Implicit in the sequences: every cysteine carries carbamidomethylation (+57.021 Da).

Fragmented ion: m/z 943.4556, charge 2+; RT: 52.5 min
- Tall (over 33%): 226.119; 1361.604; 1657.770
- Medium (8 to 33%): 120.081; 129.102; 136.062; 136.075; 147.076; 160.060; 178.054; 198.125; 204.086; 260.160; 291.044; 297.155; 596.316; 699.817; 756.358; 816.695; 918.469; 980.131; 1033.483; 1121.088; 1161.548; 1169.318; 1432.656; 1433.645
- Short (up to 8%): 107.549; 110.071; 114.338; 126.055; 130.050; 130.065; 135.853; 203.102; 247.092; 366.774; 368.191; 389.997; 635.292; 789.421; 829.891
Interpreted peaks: 147.08 y1, 260.16 y2, 789.42 y6, 918.47 y7, 1033.48 y8, 1161.55 y9, 1361.60 y11, 1432.66 y12, 1657.77 y14, 130.05 y1-NH3, 297.16 internal PQA, 368.19 internal PQAA
Leading candidate: DLPQAAEQDEMRLELQ [firm, 99%]
Modified residues: none | Elemental formula: C78H128N22O30S | Theoretical neutral mass: 1884.8887 Da | Precursor mass error: +4.2 ppm | Share of listed intensity explained: 48% | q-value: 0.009 | Protein match: Somatostatin (Sst, P60041) | Position in protein: 72-87 | Species: Mus musculus | Observed mass: 1884.897 Da | Order not shown by the fragments: D1-L2, P3-Q4, A6-E7, M11-E14

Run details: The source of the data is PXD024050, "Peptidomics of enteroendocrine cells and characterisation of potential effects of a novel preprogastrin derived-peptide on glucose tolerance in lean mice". The sample comes from Mus musculus. The experiment did not involve protease digestion of the sample. Spectra from Q Exactive.